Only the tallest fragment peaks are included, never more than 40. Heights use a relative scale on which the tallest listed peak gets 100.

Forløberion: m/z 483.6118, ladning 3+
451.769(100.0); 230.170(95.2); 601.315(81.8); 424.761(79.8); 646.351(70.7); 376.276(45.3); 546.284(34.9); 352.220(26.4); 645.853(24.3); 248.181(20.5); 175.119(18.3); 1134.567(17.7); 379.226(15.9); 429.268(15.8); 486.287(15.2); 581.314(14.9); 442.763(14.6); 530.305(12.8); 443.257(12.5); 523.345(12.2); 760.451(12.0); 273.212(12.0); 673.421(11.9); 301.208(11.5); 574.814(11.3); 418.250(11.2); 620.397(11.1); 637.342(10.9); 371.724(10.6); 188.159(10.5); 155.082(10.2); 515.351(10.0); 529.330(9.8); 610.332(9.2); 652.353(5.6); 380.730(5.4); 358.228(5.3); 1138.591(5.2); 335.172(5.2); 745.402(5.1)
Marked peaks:
y1 +K[+229.1629]: 376.276
y6²⁺: 424.761
y10²⁺: 574.814
b1 +[+229.1629]-A: 301.208
b2 +G: 358.228
b3 +A: 429.268
b4 +G: 486.287
b5 +D: 601.315
y2-NH3: 515.351
y4-NH3: 673.421
y5-NH3: 760.451
y5-NH3²⁺: 380.730
a1: 273.212
tag ion: 230.170
First choice: [+229.1629]-AGAGDASGTRK[+229.1629] (99%)
PTMs: a TMT 6/10/11-plex tag on the N-terminus and a TMT 6/10/11-plex tag on K11; Explained intensity: 45%; Bond coverage: 6 of 10; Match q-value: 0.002; Protein match: Very-long-chain (3R)-3-hydroxyacyl-CoA dehydratase 2 (HACD2, Q6Y1H2); Observed mass: 1447.814 Da; Order taken from the database: A6-R10

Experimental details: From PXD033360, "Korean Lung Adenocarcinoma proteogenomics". Source organism: Homo sapiens. The sample: material: lung tissue; clinical group: never-smoker lung adenocarcinoma without EGFR or ALK alteration; extract: tryptic peptides, high-pH reversed-phase fraction, global proteome; fraction: 14. Protein cleavage by trypsin. Spectra were recorded on Q Exactive using HCD fragmentation.